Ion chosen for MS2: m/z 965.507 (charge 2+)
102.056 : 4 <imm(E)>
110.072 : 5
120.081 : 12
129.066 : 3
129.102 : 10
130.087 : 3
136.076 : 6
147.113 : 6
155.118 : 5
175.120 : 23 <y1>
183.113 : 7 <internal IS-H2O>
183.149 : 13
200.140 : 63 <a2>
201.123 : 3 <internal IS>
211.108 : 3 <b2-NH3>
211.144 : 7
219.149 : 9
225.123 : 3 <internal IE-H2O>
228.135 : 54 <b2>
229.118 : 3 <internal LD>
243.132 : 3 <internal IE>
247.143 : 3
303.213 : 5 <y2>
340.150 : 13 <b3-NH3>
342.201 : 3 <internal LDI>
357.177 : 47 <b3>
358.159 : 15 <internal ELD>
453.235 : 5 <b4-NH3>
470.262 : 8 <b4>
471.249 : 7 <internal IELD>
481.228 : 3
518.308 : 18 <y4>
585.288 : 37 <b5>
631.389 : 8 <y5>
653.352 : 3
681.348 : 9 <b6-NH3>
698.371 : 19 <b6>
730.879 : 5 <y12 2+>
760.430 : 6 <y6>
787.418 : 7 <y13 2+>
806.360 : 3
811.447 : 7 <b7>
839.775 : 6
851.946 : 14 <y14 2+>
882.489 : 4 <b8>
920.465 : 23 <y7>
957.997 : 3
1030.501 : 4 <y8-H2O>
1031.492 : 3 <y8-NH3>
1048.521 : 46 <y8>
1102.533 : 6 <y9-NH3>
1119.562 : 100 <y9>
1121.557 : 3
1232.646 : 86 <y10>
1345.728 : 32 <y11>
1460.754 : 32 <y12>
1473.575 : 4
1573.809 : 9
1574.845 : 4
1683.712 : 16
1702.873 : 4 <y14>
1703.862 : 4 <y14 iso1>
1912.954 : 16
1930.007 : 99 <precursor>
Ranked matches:
* NIELDILAQC(+57.02)EISQKR	0.99
Mods: carbamidomethylation on C10
Bonds covered: 13 of 15
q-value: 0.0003
Protein: Cilia- and flagella-associated protein 36 (Tb10.70.1130, Q38B23)
Position in protein: 115-130
Neutral mass: 1928.999 Da

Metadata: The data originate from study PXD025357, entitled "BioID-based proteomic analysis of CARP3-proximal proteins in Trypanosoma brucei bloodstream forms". The biological source of the sample is Trypanosoma brucei. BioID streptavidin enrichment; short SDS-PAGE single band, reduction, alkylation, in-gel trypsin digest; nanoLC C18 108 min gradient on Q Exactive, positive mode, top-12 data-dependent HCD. Experimental condition: material: cells; time: bloodstream form. The proteins had been digested by trypsin. Acquisition instrument: Q Exactive. Where isotope peaks gave a fragment's charge, it was converted to its singly charged m/z.